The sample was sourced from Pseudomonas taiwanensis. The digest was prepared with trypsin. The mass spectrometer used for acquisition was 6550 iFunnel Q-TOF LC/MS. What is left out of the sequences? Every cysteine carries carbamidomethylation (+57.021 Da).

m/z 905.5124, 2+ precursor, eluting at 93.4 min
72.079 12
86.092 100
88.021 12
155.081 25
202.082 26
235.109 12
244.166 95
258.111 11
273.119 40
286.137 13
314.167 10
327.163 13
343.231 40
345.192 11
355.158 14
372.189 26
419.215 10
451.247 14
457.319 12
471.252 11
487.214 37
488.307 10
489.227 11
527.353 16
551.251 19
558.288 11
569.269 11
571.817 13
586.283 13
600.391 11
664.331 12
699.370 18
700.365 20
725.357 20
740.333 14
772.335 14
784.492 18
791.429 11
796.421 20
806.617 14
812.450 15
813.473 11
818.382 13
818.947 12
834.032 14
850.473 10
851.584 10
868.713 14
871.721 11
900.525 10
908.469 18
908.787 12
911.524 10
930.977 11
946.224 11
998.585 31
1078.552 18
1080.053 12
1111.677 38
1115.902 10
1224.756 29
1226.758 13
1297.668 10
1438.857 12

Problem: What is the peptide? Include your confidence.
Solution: SNAVDVIIVDSVAALVPK
P(correct): 99%
Not ruled out: none in contention

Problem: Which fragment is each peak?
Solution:
244.166 y2
343.231 y3
527.353 y5
784.492 y8
998.585 y10
1111.677 y11
1224.756 y12
1438.857 y14
202.082 b2
273.119 b3
372.189 b4
487.214 b5
586.283 b6
699.370 b7
812.450 b8
911.524 b9
355.158 b4-NH3
558.288 a6
286.137 internal AVD
72.079 imm. V

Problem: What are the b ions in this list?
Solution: b2, b3, b4, b5, b6, b7, b8 and b9.

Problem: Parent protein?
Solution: Protein RecA (recA, A0A7L9GM63), residues 134 to 151.

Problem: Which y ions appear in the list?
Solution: y2, y3, y5, y8, y10, y11, y12 and y14.

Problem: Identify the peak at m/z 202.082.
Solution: Peak at m/z 202.082, assigned b2: the first 2 residues (SN), charge 1+.